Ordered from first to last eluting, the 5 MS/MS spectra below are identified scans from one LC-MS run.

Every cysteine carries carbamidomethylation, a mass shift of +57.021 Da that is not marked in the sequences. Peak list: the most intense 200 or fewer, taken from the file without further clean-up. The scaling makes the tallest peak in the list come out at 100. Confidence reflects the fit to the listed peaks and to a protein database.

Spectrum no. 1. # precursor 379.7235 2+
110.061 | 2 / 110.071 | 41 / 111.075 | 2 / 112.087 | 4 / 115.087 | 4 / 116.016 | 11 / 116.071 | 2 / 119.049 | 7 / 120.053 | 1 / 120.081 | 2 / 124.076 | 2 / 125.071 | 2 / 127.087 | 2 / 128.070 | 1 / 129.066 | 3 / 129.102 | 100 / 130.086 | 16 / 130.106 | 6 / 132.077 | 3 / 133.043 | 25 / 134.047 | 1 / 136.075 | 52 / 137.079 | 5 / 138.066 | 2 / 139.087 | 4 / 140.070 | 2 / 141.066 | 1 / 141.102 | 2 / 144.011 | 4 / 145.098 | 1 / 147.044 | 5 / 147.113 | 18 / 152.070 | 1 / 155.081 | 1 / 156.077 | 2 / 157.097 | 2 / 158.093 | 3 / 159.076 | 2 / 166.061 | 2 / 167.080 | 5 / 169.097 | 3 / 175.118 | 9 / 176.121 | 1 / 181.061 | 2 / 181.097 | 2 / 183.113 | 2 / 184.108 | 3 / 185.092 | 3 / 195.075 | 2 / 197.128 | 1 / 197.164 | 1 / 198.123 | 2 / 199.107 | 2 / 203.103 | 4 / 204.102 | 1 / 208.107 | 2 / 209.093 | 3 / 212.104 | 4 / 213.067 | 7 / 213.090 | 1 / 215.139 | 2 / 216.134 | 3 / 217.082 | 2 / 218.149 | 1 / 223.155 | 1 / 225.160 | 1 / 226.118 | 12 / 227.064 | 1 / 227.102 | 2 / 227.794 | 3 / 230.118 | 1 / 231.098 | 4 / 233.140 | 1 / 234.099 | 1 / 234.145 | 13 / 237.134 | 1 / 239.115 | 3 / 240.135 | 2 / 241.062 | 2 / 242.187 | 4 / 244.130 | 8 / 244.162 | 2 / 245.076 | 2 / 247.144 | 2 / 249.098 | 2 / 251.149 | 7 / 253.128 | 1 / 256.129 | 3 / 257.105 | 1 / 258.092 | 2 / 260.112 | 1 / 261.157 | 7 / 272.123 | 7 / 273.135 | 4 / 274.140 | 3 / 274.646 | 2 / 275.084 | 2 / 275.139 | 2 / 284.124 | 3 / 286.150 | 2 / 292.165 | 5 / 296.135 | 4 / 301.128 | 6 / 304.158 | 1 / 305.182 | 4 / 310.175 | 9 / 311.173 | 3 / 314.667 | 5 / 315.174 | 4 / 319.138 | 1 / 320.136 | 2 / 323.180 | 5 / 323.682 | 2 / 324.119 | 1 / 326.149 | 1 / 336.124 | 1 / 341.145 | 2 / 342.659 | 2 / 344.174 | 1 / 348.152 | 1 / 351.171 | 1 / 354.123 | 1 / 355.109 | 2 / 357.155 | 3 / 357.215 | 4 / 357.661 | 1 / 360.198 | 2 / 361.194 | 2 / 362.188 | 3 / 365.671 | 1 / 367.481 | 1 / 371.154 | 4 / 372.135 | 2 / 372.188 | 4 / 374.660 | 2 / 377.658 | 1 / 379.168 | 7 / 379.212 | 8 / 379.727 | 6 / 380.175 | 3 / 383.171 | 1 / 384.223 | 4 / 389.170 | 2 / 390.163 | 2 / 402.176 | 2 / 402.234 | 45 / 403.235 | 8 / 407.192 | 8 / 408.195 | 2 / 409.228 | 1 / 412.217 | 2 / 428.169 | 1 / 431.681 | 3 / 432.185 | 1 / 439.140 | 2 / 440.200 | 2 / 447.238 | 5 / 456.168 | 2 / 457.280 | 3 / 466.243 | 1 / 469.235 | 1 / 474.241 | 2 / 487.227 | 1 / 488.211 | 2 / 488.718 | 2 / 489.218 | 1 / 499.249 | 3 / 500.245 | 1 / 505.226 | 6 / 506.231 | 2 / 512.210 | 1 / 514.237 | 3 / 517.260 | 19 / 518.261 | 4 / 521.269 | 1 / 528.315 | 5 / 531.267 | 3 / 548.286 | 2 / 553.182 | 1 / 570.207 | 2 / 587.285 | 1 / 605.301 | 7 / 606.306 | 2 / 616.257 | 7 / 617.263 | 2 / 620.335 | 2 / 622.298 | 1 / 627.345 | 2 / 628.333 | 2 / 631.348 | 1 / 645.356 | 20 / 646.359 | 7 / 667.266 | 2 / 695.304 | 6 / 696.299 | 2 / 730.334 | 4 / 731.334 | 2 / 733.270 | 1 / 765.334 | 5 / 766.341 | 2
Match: IKDPASK
Chance of being right: 0.99
Other candidates: none in contention
Identified fragments:
129.10 → y(1)-H2O
130.09 → y(1)-NH3
130.11 → y(1)-H2O 13C
147.11 → y(1)
216.13 → y(2)-H2O
225.16 → b(2)-NH3
234.15 → y(2)
242.19 → b(2)
256.13 → int PAS
284.12 → int DPA
305.18 → y(3)
314.67 → y(6)-NH3++
323.18 → y(6)++
323.68 → y(6)++ 13C
357.22 → b(3)
371.15 → int DPAS
379.73 → precursor++
384.22 → y(4)-H2O
402.23 → y(4)
403.24 → y(4) 13C
412.22 → int KDPA
499.25 → y(5)-H2O
517.26 → y(5)
518.26 → y(5) 13C
627.35 → y(6)-H2O
628.33 → y(6)-NH3
645.36 → y(6)
646.36 → y(6) 13C
Further peaks fit a co-eluting peptide: CPNCGTHYK (3+), giving b(2) 258.09, y(2) 310.18, b(3) 372.14, y(3) 447.24, y(4) 548.29, y(5) 605.30, y(6) 765.33

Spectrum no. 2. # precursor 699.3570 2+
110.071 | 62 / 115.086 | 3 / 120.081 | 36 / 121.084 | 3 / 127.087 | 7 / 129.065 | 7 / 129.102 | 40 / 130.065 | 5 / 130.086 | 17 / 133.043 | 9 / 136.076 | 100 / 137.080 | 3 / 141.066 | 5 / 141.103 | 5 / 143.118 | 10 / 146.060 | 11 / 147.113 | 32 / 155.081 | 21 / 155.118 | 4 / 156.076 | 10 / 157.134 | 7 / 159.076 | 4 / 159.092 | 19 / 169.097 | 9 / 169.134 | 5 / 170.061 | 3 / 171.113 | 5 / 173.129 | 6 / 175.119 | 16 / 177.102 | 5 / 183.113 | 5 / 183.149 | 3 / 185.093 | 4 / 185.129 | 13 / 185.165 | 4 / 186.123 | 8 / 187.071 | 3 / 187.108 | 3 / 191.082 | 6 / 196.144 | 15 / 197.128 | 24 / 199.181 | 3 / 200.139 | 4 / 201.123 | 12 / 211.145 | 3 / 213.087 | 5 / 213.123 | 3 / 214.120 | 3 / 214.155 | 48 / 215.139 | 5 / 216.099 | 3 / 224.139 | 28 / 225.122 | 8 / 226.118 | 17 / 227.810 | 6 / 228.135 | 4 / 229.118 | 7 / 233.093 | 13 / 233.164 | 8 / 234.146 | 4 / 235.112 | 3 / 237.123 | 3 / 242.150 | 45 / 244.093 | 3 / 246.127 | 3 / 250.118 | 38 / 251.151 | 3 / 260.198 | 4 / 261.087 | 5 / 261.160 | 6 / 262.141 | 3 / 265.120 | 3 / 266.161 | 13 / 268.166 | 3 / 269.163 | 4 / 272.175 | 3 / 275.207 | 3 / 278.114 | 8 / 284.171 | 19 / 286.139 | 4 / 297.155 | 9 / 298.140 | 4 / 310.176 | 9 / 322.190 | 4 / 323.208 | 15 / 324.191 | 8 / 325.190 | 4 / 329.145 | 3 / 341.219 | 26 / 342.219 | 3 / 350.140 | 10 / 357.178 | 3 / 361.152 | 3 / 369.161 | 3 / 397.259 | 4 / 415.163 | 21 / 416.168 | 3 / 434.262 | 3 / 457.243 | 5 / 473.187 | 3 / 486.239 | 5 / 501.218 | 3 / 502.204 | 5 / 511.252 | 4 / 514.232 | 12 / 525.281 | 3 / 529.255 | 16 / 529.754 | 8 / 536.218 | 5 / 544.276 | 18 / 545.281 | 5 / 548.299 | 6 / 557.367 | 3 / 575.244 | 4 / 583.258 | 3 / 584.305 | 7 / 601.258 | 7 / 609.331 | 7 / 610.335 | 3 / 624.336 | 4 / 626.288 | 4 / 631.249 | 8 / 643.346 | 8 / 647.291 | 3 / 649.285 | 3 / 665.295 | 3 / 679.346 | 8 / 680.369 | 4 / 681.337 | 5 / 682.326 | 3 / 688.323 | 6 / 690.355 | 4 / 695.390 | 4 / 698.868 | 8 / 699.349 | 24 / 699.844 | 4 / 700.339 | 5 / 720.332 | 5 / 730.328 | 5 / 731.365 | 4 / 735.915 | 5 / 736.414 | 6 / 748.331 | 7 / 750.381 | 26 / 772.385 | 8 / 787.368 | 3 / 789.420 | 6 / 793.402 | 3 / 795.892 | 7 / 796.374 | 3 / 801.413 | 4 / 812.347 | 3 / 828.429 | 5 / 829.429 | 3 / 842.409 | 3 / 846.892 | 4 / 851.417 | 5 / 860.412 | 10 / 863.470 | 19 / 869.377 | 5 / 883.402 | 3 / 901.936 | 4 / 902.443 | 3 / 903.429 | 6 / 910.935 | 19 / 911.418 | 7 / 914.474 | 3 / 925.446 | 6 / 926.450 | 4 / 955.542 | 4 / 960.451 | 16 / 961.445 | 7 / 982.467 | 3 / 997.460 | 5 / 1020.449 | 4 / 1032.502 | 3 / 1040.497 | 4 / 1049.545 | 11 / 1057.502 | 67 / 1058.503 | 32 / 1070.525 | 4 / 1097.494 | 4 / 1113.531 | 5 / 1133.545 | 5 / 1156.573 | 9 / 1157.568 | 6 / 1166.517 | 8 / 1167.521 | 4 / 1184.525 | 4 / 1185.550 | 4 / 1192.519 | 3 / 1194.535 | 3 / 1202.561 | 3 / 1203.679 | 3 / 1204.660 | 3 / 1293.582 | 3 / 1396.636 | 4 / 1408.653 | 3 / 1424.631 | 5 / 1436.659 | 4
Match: QLVPGMEVSFYK
Chance of being right: 0.99
Other candidates: none in contention
Identified fragments:
120.08 → immonium F
121.08 → immonium F 13C
129.10 → y(1)-H2O
130.09 → y(1)-NH3
136.08 → immonium Y
137.08 → immonium Y 13C
147.11 → y(1)
214.16 → a(2)
224.14 → b(2)-H2O
225.12 → b(2)-NH3
242.15 → b(2)
310.18 → y(2)
323.21 → b(3)-H2O
324.19 → b(3)-NH3
341.22 → b(3)
342.22 → b(3) 13C
415.16 → int PGME
416.17 → int PGME 13C
457.24 → y(3)
514.23 → int PGMEV
529.26 → y(9)++
529.75 → y(9)++ 13C
544.28 → y(4)
545.28 → y(4) 13C
643.35 → y(5)
690.36 → precursor-H2O++
772.39 → y(6)
903.43 → y(7)
960.45 → y(8)
1057.50 → y(9)
1058.50 → y(9) 13C
1070.53 → b(10)-H2O
1156.57 → y(10)
1157.57 → y(10) 13C

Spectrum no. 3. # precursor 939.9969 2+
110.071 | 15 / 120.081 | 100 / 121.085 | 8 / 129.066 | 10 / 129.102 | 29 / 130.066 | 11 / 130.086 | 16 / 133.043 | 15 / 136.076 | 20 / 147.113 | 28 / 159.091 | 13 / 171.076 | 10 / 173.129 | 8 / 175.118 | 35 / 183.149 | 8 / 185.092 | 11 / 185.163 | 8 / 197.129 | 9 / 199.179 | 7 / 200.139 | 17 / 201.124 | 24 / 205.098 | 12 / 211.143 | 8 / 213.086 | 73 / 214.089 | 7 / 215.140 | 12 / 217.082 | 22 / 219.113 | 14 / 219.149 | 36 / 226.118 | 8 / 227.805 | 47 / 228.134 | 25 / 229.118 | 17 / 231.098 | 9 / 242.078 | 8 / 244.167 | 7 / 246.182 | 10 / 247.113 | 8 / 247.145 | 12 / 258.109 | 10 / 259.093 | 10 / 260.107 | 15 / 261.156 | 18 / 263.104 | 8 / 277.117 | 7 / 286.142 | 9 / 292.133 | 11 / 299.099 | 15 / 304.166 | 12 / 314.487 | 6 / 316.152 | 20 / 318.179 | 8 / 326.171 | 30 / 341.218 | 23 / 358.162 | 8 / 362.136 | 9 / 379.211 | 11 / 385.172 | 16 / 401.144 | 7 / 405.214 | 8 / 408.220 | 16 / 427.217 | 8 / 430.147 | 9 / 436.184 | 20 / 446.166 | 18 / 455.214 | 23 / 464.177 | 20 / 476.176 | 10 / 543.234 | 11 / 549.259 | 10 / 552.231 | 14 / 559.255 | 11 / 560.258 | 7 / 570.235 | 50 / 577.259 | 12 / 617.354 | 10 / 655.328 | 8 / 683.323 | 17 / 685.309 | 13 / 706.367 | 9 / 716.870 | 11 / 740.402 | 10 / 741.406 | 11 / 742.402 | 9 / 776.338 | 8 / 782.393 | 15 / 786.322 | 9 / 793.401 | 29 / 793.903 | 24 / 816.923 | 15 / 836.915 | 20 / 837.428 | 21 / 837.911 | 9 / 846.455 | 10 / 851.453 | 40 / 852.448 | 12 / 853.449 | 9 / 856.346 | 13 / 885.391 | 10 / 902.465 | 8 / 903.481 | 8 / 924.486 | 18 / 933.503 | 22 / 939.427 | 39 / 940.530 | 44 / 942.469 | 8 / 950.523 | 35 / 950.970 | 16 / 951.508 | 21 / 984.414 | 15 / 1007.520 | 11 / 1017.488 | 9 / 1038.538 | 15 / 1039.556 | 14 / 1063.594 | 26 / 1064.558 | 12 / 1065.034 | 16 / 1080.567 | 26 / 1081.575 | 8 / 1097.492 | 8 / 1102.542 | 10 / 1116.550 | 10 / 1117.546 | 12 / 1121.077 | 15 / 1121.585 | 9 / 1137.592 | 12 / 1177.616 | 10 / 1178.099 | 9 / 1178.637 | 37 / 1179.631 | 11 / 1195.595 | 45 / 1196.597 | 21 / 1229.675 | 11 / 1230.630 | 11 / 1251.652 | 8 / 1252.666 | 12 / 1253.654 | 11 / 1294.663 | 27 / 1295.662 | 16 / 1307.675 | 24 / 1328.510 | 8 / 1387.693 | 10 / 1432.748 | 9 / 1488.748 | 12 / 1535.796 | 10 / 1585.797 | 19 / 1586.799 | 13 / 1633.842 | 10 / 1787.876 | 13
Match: FVPDLEDIVSFEELVK
Chance of being right: 0.90
Other candidates: none in contention
Identified fragments:
120.08 → immonium F
121.09 → immonium F 13C
129.10 → y(1)-H2O
130.09 → y(1)-NH3
147.11 → y(1)
219.15 → a(2)
246.18 → y(2)
247.15 → b(2)
326.17 → int PDL
358.16 → int DLE
455.21 → int PDLE
617.35 → y(5)
683.32 → int PDLEDI
816.92 → y(14)++
851.45 → y(7)
933.50 → y(8)-NH3
950.52 → y(8)
1178.64 → y(10)
1179.63 → y(10) 13C
1307.68 → y(11)
1535.80 → y(13)
Further peaks fit a co-eluting peptide: DGSGFLINLIDSPGHVDFSSEVTAALR (3+), giving y(1) 175.12, b(5) 464.18, b(6) 577.26, y(10) 1080.57, y(11) 1195.60, y(12) 1294.66, y(14) 1488.75, y(15) 1585.80

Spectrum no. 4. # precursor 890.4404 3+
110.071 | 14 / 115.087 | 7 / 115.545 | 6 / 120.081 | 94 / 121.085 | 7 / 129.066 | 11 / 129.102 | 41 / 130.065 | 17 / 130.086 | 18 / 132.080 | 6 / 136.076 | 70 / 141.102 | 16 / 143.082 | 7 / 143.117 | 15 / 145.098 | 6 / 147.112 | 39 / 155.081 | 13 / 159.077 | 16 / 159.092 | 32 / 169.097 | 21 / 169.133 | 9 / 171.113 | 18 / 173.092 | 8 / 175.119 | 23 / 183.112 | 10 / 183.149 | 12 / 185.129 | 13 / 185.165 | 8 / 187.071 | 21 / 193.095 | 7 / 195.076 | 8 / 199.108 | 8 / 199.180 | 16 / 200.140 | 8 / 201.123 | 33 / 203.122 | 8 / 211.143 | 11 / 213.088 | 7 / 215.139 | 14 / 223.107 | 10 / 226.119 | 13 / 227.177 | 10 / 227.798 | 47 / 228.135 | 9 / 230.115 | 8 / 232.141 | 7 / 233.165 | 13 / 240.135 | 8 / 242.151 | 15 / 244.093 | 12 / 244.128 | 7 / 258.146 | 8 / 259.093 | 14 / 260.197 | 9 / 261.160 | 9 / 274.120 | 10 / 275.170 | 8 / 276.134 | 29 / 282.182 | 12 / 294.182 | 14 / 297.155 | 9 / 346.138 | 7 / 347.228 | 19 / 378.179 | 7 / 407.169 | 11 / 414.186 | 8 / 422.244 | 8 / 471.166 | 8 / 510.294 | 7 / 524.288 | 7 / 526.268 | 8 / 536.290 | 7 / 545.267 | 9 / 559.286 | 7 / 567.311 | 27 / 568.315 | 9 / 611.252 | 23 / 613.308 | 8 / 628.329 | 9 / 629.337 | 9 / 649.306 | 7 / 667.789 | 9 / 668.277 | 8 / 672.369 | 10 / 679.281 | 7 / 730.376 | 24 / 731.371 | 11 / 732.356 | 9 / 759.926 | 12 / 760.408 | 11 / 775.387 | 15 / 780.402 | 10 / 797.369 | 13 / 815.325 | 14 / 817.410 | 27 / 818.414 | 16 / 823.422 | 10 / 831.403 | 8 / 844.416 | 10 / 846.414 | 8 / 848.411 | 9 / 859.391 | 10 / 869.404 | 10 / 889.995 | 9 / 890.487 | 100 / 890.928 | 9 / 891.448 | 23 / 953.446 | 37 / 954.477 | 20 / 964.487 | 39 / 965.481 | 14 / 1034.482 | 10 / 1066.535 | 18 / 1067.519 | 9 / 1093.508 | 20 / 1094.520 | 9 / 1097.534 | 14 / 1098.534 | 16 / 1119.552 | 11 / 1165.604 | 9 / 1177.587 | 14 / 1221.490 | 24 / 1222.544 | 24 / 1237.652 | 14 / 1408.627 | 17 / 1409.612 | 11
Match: FQMPDLCAEELAVVLGVCTNFQK
Chance of being right: 0.90
Other candidates: none in contention
Identified fragments:
120.08 → immonium F
121.09 → immonium F 13C
129.10 → y(1)-H2O
130.09 → y(1)-NH3
147.11 → y(1)
258.15 → y(2)-NH3
275.17 → y(2)
276.13 → b(2)
407.17 → b(3)
422.24 → y(3)
536.29 → y(4)
780.40 → y(14)-H2O++
797.37 → y(6)
953.45 → y(8)
1066.54 → y(9)
1165.60 → y(10)
1221.49 → b(10)
Further peaks fit a co-eluting peptide: IGWSLTTSGMLLGEEEFSYGYSLK (3+), giving b(2) 171.11, y(2) 260.20, y(3) 347.23, y(4) 510.29, y(5) 567.31, y(6) 730.38, y(7) 817.41, y(12) 1408.63

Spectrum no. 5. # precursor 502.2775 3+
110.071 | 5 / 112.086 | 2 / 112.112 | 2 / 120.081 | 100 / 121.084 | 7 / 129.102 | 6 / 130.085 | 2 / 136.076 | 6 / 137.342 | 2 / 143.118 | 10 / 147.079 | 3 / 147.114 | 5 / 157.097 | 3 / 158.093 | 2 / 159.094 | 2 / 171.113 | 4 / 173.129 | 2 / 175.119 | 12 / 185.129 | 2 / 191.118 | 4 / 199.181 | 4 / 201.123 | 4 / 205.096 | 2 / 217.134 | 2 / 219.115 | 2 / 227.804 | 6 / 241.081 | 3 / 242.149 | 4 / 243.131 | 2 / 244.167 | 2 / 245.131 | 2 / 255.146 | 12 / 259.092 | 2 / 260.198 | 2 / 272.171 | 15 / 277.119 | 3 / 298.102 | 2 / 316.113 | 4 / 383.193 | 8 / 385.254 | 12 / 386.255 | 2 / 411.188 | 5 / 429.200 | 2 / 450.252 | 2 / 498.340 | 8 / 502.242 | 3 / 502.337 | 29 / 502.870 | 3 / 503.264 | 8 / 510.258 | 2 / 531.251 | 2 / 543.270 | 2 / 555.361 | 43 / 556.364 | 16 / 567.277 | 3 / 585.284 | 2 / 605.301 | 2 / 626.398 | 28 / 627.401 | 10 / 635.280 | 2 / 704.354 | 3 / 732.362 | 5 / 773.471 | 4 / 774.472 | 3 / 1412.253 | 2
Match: EEGIVGFFAGLIPR
Chance of being right: 0.99
Other candidates: none in contention
Identified fragments:
112.09 → immonium R-NH3
120.08 → immonium F
121.08 → immonium F 13C
129.10 → int VG-CO
143.12 → int GI-CO
157.10 → int VG
158.09 → y(1)-NH3
171.11 → int GI
175.12 → y(1)
191.12 → int FA-CO
205.10 → int GF
219.12 → int FA
241.08 → b(2)-H2O
242.15 → int AGL
255.15 → y(2)-NH3
259.09 → b(2)
272.17 → y(2)
298.10 → b(3)-H2O
316.11 → b(3)
385.25 → y(3)
386.26 → y(3) 13C
411.19 → b(4)-H2O
429.20 → b(4)
498.34 → y(4)
510.26 → b(5)-H2O
555.36 → y(5)
556.36 → y(5) 13C
567.28 → b(6)-H2O
585.28 → b(6)
626.40 → y(6)
627.40 → y(6) 13C
732.36 → b(7)
773.47 → y(7)
774.47 → y(7) 13C

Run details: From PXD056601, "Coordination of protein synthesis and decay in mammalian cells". The biological material was derived from Mus musculus. Peptides were produced with trypsin as the protease. The fragmentation method was HCD, and the measurements were made on Orbitrap Exploris 480.